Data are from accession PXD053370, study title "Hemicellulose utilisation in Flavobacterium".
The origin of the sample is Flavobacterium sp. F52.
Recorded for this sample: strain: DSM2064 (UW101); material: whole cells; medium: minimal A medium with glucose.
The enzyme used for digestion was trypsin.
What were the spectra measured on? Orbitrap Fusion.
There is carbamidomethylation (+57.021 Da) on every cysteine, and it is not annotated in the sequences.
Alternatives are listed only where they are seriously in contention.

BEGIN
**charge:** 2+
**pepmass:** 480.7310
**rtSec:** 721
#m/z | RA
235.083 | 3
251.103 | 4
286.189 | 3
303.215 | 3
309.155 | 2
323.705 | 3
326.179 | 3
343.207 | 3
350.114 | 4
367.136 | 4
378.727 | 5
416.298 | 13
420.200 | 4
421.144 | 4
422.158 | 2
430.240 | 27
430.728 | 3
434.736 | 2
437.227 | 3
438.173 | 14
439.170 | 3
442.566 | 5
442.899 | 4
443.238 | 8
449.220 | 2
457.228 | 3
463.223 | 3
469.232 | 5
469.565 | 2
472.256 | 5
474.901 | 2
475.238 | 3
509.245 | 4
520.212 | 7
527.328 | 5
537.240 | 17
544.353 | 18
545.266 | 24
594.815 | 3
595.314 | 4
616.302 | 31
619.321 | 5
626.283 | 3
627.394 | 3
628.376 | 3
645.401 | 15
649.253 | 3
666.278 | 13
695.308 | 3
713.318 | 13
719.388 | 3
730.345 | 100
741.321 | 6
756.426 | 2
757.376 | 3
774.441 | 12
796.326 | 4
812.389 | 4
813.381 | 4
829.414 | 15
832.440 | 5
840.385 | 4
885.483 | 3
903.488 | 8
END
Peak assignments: 343.207: y3, 430.240: y4, 545.266: y5, 616.302: y6, 730.345: y7, 829.414: y8, 326.179: y3-17, 713.318: y7-17, 812.389: y8-17
Possible identities: {"MVNADSPAR": "99%"}
Elemental formula: C38H65N13O14S
Backbone bonds with an ion: 6 of 8
Another precursor seems to contribute: NHDAVEETQLKR (3+), giving 303.215: y2, 367.136: b3, 416.298: y3, 438.173: b4, 537.240: b5, 544.353: y4, 645.401: y5, 666.278: b6, 774.441: y6, 903.488: y7